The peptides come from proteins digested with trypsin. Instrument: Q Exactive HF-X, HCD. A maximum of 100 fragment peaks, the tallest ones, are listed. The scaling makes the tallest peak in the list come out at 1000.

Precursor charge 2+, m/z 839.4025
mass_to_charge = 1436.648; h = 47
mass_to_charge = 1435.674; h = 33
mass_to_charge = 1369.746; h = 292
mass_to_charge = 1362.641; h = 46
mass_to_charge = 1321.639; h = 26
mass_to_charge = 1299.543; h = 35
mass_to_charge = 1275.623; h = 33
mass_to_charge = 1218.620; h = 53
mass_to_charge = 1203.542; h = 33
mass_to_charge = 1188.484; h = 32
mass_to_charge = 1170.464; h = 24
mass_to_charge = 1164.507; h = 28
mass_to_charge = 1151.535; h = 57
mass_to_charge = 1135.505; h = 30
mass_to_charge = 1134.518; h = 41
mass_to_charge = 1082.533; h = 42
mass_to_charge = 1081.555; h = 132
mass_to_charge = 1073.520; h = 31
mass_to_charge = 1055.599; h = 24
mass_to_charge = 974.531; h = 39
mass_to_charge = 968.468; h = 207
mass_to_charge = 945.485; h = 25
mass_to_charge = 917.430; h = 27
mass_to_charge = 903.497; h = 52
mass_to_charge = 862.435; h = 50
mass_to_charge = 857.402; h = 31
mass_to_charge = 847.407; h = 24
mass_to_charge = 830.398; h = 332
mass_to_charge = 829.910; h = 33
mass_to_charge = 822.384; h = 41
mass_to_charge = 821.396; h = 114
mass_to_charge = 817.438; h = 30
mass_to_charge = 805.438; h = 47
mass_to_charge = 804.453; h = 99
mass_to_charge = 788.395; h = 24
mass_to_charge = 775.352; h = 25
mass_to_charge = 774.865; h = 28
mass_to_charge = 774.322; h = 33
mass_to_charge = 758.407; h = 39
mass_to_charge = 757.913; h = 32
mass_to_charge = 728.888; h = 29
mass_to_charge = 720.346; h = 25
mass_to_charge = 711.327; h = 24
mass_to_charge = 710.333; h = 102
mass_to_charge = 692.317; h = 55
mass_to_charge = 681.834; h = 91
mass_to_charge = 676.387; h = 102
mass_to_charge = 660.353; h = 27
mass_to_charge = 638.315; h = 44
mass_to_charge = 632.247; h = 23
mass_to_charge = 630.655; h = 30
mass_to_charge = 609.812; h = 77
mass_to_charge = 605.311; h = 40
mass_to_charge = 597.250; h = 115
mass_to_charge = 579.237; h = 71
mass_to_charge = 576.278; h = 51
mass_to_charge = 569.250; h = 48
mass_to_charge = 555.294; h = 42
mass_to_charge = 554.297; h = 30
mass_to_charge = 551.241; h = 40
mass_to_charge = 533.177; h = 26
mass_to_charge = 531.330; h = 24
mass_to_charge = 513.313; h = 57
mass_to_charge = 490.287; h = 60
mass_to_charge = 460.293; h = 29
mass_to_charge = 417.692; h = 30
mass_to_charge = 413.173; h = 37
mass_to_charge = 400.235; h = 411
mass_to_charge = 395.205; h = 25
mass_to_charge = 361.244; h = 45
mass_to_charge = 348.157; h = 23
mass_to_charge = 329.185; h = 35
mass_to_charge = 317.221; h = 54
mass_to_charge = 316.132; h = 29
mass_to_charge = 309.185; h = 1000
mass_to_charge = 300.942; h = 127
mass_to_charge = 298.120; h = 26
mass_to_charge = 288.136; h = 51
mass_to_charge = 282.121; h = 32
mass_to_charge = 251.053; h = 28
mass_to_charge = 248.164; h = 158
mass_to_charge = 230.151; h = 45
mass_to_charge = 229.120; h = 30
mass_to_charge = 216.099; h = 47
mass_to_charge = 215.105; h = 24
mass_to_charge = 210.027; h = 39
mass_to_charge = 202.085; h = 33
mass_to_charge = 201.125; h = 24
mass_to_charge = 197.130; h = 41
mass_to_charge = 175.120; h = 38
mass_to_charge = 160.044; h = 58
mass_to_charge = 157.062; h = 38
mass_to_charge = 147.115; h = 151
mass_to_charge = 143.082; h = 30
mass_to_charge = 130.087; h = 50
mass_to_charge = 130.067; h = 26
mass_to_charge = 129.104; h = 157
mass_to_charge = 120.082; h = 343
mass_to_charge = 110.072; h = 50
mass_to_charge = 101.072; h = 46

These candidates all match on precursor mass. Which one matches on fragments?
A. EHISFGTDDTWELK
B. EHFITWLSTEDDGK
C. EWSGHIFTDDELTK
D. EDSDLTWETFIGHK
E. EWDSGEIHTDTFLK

Option C, EWSGHIFTDDELTK. Matched ions (b and y): 2 for A, 3 for B, 21 for C, 2 for D and 7 for E.

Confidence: 0.99
Explained peaks:
  110.072 H immonium
  120.082 F immonium
  129.104 y1-H2O+
  130.087 y1-NH3+
  147.115 y1+
  230.151 y2-H2O+
  248.164 y2+
  282.121 internal SGH
  288.136 a2+
  298.120 b2-H2O+
  316.132 b2+
  361.244 y3+
  395.205 internal SGHI
  490.287 y4+
  569.250 a5+
  579.237 b5-H2O+
  597.250 b5+
  605.311 y5+
  609.812 y10++
  638.315 y11++
  681.834 y12++
  692.317 b6-H2O+
  710.333 b6+
  720.346 y6+
  774.865 y13++
  821.396 y7+
  830.398 parent-H2O++
  857.402 b7+
  968.468 y8+
  1081.555 y9+
  1170.464 b10-H2O+
  1188.484 b10+
  1218.620 y10+
  1275.623 y11+
  1299.543 b11-H2O+
  1362.641 y12+